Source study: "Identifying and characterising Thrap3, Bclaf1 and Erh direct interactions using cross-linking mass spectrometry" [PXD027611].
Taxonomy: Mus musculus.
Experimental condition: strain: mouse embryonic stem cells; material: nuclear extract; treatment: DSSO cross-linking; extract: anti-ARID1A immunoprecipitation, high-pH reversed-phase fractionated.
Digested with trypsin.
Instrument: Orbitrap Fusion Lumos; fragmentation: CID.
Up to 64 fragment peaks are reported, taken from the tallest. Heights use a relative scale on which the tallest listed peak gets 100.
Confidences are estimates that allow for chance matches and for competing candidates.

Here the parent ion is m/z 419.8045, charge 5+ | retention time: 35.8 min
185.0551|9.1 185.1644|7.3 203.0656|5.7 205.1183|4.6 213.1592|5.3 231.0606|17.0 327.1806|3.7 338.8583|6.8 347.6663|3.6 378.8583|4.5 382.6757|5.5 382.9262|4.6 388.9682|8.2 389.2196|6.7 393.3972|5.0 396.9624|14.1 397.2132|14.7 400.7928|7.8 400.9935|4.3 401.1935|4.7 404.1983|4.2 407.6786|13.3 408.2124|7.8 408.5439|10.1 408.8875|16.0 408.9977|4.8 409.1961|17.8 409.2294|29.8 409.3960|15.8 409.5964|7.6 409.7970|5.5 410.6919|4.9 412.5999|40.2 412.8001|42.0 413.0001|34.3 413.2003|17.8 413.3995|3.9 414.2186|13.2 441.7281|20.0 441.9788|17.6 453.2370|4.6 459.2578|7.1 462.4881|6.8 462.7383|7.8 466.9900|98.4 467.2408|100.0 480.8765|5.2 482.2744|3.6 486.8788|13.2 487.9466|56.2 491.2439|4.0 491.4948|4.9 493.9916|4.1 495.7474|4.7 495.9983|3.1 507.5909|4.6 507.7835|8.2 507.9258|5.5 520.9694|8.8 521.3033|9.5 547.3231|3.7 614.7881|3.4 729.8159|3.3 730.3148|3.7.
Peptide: DDTSRYDERPGPSPLPHR
Est. probability: 60%
Assigned peaks: a_2 at 203.0656 | y_3^2 at 205.1183 | b_2 at 231.0606 | y_3 at 409.2294 | y_12^3 at 453.2370 | y_13^3 at 507.5909 | y_13^3 iso1 at 507.9258 | b_13-18^2 at 729.8159 | b_13-18^2 iso1 at 730.3148